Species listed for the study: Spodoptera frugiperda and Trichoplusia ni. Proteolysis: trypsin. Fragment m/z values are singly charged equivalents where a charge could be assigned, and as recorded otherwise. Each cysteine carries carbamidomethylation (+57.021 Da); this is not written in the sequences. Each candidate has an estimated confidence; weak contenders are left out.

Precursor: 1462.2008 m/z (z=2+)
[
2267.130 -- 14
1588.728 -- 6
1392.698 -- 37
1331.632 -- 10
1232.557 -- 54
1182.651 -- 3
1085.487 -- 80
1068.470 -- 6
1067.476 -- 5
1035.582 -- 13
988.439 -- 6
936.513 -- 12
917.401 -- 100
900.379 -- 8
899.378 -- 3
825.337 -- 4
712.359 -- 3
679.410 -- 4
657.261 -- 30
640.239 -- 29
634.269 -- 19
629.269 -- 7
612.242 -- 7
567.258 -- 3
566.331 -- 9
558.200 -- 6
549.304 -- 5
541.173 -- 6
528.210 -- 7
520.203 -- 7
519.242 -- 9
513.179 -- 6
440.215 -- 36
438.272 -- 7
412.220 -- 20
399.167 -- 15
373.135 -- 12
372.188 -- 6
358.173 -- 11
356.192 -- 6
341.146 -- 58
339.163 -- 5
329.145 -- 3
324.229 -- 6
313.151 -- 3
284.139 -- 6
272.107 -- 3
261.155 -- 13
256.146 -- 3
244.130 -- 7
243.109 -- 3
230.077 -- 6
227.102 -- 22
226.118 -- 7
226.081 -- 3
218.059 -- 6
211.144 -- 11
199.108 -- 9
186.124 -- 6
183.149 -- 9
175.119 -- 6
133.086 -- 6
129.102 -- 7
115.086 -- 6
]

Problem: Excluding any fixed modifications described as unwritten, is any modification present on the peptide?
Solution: No modification to report.

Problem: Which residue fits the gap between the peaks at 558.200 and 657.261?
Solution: Subtraction gives 99.061, which matches the residue mass of valine (V) (99.068).

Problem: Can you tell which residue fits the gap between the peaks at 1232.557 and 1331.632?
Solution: Peak-to-peak difference 99.075; matches valine (V), residue mass 99.068.

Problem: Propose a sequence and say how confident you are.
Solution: GCPENVPLLNQLEQVFPAPWDEENK (0.99)

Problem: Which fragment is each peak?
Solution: y1-H2O = 129.10, PL-CO internal = 183.15, PE-CO internal = 199.11, PL internal = 211.14, b2 = 218.06, PE internal = 227.10, NQ internal = 243.11, y2-NH3 = 244.13, PW-CO internal = 256.15, y2 = 261.16, PW internal = 284.14, PLL internal = 324.23, PEN internal = 341.15, LNQ internal = 356.19, y3-H2O = 372.19, EEN internal = 373.14, PWD internal = 399.17, PLLN internal = 438.27, PENV internal = 440.22, y4 = 519.24, PWDE internal = 528.21, b5-NH3 = 541.17, b5 = 558.20, PLLNQ internal = 566.33, PAPWD internal = 567.26, a6 = 629.27, y5 = 634.27, b6-NH3 = 640.24, b6 = 657.26, PLLNQL internal = 679.41, y7-H2O = 899.38, y7-NH3 = 900.38, y7 = 917.40, y8 = 988.44, y9-H2O = 1067.48, y9-NH3 = 1068.47, y9 = 1085.49, y10 = 1232.56, y11 = 1331.63, y13 = 1588.73, y19 = 2267.13

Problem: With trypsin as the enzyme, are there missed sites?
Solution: No missed cleavages.